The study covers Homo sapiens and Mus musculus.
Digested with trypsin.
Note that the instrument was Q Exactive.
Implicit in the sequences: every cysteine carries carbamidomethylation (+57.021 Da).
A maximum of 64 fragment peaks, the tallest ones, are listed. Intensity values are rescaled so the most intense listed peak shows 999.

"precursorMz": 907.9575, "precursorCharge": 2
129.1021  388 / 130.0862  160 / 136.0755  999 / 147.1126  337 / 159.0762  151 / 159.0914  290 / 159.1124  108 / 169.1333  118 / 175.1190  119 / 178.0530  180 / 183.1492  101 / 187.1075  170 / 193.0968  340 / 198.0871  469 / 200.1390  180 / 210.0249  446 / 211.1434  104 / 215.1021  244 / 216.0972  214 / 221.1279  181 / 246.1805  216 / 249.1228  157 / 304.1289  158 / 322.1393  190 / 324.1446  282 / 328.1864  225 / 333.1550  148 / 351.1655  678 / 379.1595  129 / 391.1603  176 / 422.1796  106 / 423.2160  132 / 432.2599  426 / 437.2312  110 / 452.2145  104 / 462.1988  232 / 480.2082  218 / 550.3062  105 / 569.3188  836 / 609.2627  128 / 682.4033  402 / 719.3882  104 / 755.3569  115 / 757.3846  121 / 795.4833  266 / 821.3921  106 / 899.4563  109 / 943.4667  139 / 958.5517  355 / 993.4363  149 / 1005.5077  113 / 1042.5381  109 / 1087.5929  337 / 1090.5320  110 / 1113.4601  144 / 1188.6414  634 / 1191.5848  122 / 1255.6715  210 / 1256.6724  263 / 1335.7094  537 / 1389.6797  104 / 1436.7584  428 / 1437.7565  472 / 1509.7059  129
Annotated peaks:
129.1021: y1-H2O
130.0862: y1-NH3
136.0755: imm. Y
147.1126: y1
159.0762: b2
159.0914: imm. W
198.0871: b3-H2O
216.0972: b3
221.1279: internal TF-CO
246.1805: y2
249.1228: internal TF
304.1289: internal GYT-H2O
322.1393: internal GYT
324.1446: internal HW
351.1655: a4
379.1595: b4
423.2160: internal HWV
432.2599: y3
437.2312: internal IHW
452.2145: a5
462.1988: b5-H2O
480.2082: b5
569.3188: y4
609.2627: b6-H2O
682.4033: y5
795.4833: y6
958.5517: y7
1087.5929: y8
1188.6414: y9
1335.7094: y10
1436.7584: y11
1437.7565: y11+i
Rank 1: ASGYTFTEYIIHWVK, 0.99
Mods: none
Calculated monoisotopic mass: 1813.9039 Da
Precursor error: -1.9 ppm
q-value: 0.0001
Measured neutral mass: 1813.900 Da
Stretches of unproven order: A1-S2